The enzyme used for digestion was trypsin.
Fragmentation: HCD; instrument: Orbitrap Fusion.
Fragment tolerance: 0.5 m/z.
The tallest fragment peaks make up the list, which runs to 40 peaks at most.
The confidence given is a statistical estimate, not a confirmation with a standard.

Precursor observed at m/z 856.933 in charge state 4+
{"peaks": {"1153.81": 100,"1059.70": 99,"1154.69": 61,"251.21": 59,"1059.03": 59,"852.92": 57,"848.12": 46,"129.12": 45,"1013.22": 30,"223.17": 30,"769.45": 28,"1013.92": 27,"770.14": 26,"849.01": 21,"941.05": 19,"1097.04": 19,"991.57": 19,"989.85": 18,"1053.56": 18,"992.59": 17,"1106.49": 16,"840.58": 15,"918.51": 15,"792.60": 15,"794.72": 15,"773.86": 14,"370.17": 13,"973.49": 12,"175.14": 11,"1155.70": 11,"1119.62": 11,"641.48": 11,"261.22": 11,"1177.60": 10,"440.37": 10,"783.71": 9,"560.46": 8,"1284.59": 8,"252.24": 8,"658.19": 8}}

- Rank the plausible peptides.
  HLHAFANSLKPEQASPSAHSHATSPLEEFKR
How sure: 0.99

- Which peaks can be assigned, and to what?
  y1 175.14, y7 918.51, y9 1106.49, y10 1177.60, y11^2 658.19, y13^2 770.14, y17^2 941.05, y21^2 1153.81, y21^3 769.45, y27^3 989.85, y29^3 1059.03, b2 251.21, b9 991.57, b10 1119.62, b22^3 773.86, b3-H2O 370.17, b9-H2O 973.49, a2 223.17, b10^2 or y15-H2O^3 560.46

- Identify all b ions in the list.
  b2, b9, b10 and b22.

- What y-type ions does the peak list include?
  y1, y7, y9, y10, y11, y13, y17, y21, y27 and y29.